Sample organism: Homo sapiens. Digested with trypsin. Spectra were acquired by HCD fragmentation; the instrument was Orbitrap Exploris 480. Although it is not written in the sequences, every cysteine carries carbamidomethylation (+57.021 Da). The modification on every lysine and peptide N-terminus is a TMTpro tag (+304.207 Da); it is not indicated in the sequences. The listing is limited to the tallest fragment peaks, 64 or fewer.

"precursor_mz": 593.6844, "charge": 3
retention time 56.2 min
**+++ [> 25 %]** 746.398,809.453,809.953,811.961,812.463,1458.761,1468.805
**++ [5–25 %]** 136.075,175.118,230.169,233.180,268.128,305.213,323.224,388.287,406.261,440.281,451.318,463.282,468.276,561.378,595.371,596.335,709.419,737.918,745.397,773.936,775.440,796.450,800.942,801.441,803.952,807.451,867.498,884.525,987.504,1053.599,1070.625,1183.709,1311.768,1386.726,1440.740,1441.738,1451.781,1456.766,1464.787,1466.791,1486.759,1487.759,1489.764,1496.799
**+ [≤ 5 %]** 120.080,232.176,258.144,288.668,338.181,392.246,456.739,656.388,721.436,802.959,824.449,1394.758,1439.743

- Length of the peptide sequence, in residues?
  It contains 9 residues.

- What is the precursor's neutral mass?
  It comes to 1778.031 Da, via (m/z − 1.00728) × 3.

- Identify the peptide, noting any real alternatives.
  YQISVNKYR 99%

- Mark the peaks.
  175.118: y1+ +R
338.181: y2+ +Y
884.525: y4+ +NK
1070.625: y6+ +SV
1183.709: y7+ +I
1311.768: y8+ +Q
656.388: y8++
468.276: b1+ +Y
596.335: b2+ +Q
709.419: b3+ +I
796.450: b4+ +S
721.436: b7++ +VNK
802.959: b8++ +Y
867.498: y4-NH3+
1053.599: y6-NH3+
440.281: a1+
136.075: imm Y
305.213: intact tag

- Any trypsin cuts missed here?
  Missed after K7; count 1.